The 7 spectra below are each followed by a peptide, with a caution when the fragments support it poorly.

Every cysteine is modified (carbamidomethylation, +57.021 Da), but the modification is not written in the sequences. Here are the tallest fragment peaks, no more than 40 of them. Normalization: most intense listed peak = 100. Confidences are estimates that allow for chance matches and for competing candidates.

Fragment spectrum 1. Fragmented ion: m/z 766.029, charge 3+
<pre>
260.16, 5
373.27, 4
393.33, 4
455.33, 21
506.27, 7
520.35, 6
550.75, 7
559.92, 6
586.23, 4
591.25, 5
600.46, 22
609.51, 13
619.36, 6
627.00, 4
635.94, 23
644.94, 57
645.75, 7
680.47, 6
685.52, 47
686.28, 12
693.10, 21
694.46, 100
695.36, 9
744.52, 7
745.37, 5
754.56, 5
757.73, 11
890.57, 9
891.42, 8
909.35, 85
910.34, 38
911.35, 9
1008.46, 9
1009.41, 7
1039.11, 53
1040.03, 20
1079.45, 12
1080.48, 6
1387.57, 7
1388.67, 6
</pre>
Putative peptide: RGGSDVASGTETVAVPQSDGSYR (60%)
Neutral mass: 2295.065 Da
Marked peaks:
455.33 → y8^2 or b5-H2O
550.75 → b12-H2O^2
559.92 → b12^2
600.46 → b13-H2O^2
609.51 → b13^2
635.94 → b14-H2O^2
644.94 → b14^2
685.52 → b15-H2O^2
694.46 → b15^2
909.35 → y8
910.34 → y8 iso1
1008.46 → y9
1009.41 → y9 iso1
1079.45 → y10
1080.48 → y10 iso1
1387.57 → b15
1388.67 → b15 iso1

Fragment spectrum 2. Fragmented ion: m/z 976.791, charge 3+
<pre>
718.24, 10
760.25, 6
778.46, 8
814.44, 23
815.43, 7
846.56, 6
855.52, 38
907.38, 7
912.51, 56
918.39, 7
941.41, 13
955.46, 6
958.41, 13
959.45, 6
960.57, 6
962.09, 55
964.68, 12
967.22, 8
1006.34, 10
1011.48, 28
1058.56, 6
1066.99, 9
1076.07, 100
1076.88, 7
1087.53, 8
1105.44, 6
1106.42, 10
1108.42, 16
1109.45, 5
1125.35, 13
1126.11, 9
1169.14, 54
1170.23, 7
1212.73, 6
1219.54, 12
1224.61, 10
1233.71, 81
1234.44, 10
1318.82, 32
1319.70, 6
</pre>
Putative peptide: YEGIESVEVVNPCGTSVMYPELHYR (90%)
Neutral mass: 2927.351 Da
Marked peaks:
760.25 → b7-H2O
778.46 → b7
814.44 → y6
815.43 → y6 iso1
855.52 → y14^2
907.38 → b8
912.51 → y15^2
962.09 → y16^2
1006.34 → b9
1011.48 → y17^2
1066.99 → y18-H2O^2
1076.07 → y18^2
1087.53 → b10-H2O
1105.44 → b10
1106.42 → b20^2
1108.42 → y8
1109.45 → y8 iso1
1125.35 → y19^2
1169.14 → y20^2
1219.54 → b11
1224.61 → y21-H2O^2
1233.71 → y21^2
1318.82 → y23^2

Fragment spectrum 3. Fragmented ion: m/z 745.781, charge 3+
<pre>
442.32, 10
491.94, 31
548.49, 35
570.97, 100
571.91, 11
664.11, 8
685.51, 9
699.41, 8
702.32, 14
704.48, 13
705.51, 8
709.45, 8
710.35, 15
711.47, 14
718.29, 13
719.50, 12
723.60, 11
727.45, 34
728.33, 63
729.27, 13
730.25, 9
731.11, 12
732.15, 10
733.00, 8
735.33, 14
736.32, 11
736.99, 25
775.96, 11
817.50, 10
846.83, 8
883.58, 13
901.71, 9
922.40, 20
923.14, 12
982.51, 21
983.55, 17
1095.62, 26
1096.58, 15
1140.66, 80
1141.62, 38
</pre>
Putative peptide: MFLPAPILVIPPIIMSLLEK (90%)
Neutral mass: 2234.321 Da
Marked peaks:
491.94 → b9^2
548.49 → b10^2
570.97 → y10^2
702.32 → y6-H2O or b13^2
883.58 → b8
922.40 → y17^2
982.51 → b9
1095.62 → b10
1096.58 → b10 iso1
1140.66 → y10
1141.62 → y10 iso1

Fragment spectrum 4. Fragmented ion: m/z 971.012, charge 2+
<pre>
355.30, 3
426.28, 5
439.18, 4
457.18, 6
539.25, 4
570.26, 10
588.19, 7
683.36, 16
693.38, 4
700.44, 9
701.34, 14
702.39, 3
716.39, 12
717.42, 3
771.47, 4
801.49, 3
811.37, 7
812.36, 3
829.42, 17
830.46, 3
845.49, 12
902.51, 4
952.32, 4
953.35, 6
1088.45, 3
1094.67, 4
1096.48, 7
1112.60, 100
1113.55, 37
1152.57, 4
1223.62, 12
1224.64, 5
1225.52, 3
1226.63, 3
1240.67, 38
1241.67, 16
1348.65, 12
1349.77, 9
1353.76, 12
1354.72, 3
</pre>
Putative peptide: EESELIQPAVEGTQAVLK (90%)
Neutral mass: 1940.009 Da
Marked peaks:
457.18 → b4-H2O
570.26 → b5-H2O
588.19 → b5
683.36 → b6-H2O
701.34 → b6
702.39 → b6 iso1
716.39 → y7
717.42 → y7 iso1
801.49 → a7
811.37 → b7-H2O
829.42 → b7
830.46 → b7 iso1
845.49 → y8
1094.67 → y11-H2O
1096.48 → b10
1112.60 → y11
1113.55 → y11 iso1
1223.62 → y12-NH3
1224.64 → y12-NH3 iso1
1240.67 → y12
1241.67 → y12 iso1
1353.76 → y13
1354.72 → y13 iso1

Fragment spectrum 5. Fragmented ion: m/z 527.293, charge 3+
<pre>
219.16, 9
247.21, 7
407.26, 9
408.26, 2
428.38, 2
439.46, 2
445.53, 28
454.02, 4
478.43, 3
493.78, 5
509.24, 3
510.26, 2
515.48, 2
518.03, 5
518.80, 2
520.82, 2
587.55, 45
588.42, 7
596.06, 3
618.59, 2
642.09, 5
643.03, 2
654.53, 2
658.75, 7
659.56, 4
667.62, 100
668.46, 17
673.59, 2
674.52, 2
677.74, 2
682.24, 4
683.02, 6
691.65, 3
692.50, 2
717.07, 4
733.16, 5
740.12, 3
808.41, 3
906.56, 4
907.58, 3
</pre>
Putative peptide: FVCPGIPHAIDLLK (90%)
Neutral mass: 1578.857 Da
Marked peaks:
219.16 → a2
247.21 → b2
407.26 → b3
408.26 → b3 iso1
454.02 → y8^2
587.55 → y11^2
667.62 → y12^2
674.52 → b6
717.07 → y13^2
906.56 → y8
907.58 → y8 iso1

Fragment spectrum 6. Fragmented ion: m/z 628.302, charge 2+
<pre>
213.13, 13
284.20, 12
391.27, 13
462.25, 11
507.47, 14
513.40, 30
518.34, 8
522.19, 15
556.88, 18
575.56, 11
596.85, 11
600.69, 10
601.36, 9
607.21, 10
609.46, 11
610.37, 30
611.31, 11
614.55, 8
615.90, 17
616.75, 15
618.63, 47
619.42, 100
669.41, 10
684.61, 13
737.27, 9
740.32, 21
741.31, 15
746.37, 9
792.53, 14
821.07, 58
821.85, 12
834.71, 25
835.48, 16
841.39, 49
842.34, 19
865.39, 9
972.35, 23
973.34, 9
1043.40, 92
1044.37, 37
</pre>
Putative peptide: LVAMTDYASER (99%)
Neutral mass: 1254.589 Da
Marked peaks:
213.13 → b2
284.20 → b3
391.27 → y3
462.25 → y4
513.40 → y9-H2O^2
522.19 → y9^2
619.42 → precursor-H2O^2
740.32 → y6
841.39 → y7
842.34 → y7 iso1
865.39 → b8
972.35 → y8
973.34 → y8 iso1
1043.40 → y9
1044.37 → y9 iso1

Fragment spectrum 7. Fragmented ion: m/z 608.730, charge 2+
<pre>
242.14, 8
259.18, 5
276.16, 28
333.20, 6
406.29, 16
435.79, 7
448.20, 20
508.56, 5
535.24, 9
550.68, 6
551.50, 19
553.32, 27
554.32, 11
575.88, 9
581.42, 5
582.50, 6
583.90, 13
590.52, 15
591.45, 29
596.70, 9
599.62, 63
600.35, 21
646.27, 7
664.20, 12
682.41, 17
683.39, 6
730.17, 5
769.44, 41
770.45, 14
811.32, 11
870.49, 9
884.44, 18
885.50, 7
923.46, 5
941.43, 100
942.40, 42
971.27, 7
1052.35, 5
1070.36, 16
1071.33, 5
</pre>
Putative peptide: DCGDSEFCVK (90%)
Neutral mass: 1215.445 Da
Marked peaks:
276.16 → b2
333.20 → b3
406.29 → y3
448.20 → b4
535.24 → b5
551.50 → y9^2
553.32 → y4
554.32 → y4 iso1
599.62 → precursor-H2O^2
646.27 → b6-H2O
664.20 → b6
682.41 → y5
683.39 → y5 iso1
769.44 → y6
770.45 → y6 iso1
811.32 → b7
884.44 → y7
885.50 → y7 iso1
923.46 → y8-H2O
941.43 → y8
942.40 → y8 iso1
971.27 → b8
1052.35 → b9-H2O
1070.36 → b9
1071.33 → b9 iso1

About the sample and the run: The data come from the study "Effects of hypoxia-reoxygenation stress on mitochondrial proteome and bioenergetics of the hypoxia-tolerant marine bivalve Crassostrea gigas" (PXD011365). Sample from Magallana gigas. Gill mitochondria isolated; total proteins separated by 1D PAGE and in-gel trypsin digested (LTQ Orbitrap Classic), or phosphoproteins enriched with Pro-Q Diamond, short 1D PAGE cleanup, in-gel digestion, StageTips; C18 nanoLC, data-dependent CID MS/MS on LTQ Orbitrap Velos. Recorded for this sample: material: gill mitochondria; extract: phosphoprotein-enriched mitochondrial proteins. The sample was digested using trypsin. Expect fragment mass errors of up to 0.5 m/z.